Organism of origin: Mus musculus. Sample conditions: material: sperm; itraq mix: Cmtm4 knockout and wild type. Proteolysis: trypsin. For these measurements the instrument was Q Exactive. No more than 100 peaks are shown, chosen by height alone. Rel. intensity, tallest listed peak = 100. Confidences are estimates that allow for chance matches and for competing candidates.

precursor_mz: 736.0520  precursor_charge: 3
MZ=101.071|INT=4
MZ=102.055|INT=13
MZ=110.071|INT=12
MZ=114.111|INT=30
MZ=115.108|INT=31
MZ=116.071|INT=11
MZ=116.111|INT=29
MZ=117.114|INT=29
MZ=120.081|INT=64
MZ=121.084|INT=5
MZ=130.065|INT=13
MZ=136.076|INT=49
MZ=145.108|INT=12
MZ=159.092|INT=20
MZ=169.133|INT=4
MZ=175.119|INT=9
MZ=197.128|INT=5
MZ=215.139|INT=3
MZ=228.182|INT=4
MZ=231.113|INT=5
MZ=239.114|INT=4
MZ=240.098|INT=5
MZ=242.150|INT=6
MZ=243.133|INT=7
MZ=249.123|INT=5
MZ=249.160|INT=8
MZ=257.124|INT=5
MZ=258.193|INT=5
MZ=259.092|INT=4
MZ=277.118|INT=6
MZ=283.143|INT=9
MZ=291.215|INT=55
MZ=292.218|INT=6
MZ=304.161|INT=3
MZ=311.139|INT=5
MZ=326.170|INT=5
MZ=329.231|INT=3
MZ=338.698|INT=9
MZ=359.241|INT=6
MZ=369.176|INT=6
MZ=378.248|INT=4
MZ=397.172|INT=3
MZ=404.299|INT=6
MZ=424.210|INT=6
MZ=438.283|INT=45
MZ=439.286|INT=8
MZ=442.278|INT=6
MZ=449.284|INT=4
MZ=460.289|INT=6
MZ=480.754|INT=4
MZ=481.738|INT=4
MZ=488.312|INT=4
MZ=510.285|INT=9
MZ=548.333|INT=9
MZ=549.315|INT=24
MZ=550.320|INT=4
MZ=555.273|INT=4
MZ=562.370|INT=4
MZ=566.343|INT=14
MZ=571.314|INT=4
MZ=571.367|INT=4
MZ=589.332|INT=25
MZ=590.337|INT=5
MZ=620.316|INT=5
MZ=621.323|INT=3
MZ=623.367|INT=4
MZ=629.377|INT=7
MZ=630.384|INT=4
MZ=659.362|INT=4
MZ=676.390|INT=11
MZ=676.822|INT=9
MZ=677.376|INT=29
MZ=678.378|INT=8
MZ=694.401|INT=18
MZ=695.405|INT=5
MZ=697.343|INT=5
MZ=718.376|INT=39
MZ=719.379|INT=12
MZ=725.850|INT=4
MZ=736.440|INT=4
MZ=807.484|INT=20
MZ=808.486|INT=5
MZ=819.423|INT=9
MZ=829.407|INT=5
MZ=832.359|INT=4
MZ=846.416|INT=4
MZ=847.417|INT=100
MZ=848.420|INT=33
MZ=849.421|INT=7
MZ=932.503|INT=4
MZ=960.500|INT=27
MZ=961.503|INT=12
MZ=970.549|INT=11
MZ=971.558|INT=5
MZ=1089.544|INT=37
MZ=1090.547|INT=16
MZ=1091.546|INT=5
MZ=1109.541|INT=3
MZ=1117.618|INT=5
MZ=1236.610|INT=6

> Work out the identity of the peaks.
b(6) at 847.417, F immonium at 120.081, y(1) at 291.215, Y immonium at 136.076, y(2) at 438.283, b(5) at 718.376, b(8) at 1089.544, b(6) M+1 at 848.420, reporter ion at 115.108, reporter ion at 114.111, y(4)-NH3 at 677.376, reporter ion at 117.114, reporter ion at 116.111, b(7) at 960.500, b(4) at 589.332, y(3)-NH3 at 549.315, y(5) at 807.484, y(4) at 694.401, b(8) M+1 at 1090.547, y(3) at 566.343, E immonium at 102.055, cleaved tag at 145.108, b(7) M+1 at 961.503, b(5) M+1 at 719.379, y(4)-H2O at 676.390, y(6) at 970.549, y(3)-H2O at 548.333, internal FY-CO at 283.143, a(6) at 819.423, y(2) M+1 at 439.286, y(4)-NH3 M+1 at 678.378, b(6) M+2 at 849.421, internal EI at 243.133, internal IQ at 242.150, b(3) at 460.289, y(1) M+1 at 292.218, b(2) at 359.241, b(3)-H2O at 442.278, b(9) at 1236.610, internal EF at 277.118, b(1) at 258.193, y(7) at 1117.618, b(8) M+2 at 1091.546, b(6)-H2O at 829.407, y(5) M+1 at 808.486, internal EF-CO at 249.123, internal QQ at 257.124, F immonium M+1 at 121.084, b(4) M+1 at 590.337, y(4) M+1 at 695.405, internal FY at 311.139, y(6) M+1 at 971.558, a(7) at 932.503, y(3)-NH3 M+1 at 550.320, Q immonium at 101.071, internal EE at 259.092, internal EI-CO at 215.139

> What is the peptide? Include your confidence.
[iTRAQ4plex]-ITTEEEIEFYIQQFK[iTRAQ4plex]
Estimated confidence: high

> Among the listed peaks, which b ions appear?
b1, b2, b3, b4, b5, b6, b7, b8 and b9.

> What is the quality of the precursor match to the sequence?
Compared with the calculated m/z (736.0556), the error amounts to -4.9 ppm.

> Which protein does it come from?
Bifunctional epoxide hydrolase 2 (Ephx2, P34914), residues 440 to 454.

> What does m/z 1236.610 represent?
Peak at m/z 1236.610, assigned b(9): the first 9 residues (ITTEEEIEF), charge 1+.